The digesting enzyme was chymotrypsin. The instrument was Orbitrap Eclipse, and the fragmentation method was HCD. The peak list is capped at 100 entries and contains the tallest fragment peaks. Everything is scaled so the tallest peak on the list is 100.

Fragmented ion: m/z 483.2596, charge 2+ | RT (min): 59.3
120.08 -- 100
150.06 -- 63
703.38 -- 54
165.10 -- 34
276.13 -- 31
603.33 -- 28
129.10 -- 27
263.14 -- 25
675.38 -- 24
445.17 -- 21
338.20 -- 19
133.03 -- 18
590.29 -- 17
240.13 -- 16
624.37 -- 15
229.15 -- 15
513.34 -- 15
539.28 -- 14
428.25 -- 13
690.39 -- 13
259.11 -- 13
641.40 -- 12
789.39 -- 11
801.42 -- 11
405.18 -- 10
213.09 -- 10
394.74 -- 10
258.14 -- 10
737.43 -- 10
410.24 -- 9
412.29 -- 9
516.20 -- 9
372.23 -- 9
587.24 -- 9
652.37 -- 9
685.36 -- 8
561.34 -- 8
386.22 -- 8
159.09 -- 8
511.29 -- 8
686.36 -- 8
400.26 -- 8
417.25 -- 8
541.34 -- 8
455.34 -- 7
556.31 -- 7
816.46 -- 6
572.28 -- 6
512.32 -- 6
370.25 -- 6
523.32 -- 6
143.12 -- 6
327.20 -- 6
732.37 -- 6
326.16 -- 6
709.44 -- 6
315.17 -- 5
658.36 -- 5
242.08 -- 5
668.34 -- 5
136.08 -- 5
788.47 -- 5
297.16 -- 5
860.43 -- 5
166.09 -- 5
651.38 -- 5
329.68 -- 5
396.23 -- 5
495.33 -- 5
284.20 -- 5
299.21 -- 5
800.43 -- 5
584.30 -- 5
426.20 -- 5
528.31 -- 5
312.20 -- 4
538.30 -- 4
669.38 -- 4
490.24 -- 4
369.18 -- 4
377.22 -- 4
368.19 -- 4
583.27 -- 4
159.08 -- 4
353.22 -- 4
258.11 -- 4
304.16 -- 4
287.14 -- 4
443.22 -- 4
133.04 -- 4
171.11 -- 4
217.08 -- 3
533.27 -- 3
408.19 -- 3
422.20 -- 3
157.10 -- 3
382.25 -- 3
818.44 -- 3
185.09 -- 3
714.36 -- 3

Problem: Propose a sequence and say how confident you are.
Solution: FQEKGLIM (prob. 0.99)

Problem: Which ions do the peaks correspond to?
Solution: immonium F = 120.08, y1 = 150.06, b2-17 = 259.11, y2 = 263.14, b2 = 276.13, int GLI = 284.20, b5-17^2 = 287.14, int EKG-18 = 297.16, int KGL = 299.21, int EKG = 315.17, b3 = 405.18, int KGLI = 412.29, int EKGL = 428.25, int QEKG = 443.22, b4 = 533.27, y5 = 561.34, b5-18 = 572.28, b5 = 590.29, a6 = 675.38, b6-18 = 685.36, b6-17 = 686.36, y6 = 690.39, b6 = 703.38, a7 = 788.47, y7-18 = 800.43, y7-17 = 801.42, b7 = 816.46, y7 = 818.44

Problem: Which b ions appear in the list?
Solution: b2, b3, b4, b5, b6 and b7.

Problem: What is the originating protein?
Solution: Adenylate kinase isoenzyme 5 (AK5, Q9Y6K8), residues 289 to 296.